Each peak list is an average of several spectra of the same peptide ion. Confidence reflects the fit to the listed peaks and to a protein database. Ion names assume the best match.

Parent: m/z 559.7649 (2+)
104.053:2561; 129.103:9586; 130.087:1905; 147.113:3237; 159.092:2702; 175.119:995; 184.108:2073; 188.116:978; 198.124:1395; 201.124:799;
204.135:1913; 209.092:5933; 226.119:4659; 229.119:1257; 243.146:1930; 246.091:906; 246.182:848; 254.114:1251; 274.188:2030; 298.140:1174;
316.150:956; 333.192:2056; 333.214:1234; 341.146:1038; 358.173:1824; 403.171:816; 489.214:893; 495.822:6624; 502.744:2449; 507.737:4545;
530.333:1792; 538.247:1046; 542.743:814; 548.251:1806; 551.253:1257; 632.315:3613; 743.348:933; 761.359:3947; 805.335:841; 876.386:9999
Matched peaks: y1-H2O (129.103), y1-NH3 (130.087), y1 (147.113), imm(W) (159.092), b2-NH3 (226.119), b2 (243.146), y2 (333.192), b3-NH3 (341.146), b3 (358.173), y9++ (502.744), precursor-NH3++ (551.253), y6 (632.315), y7-H2O (743.348), y7 (761.359), y8 (876.386)
Plausible peptides:
- NKDEAGGNWK (0.99)
Calculated mass: 1117.5152 Da | Source protein: UPF0337 protein YjbJ (yjbJ, P68206) | Residues: 2-11 | Species: Escherichia coli | Residues whose order the peaks leave open: A5-N8

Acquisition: The biological source of the sample is Escherichia coli. MS/MS fragmentation: HCD.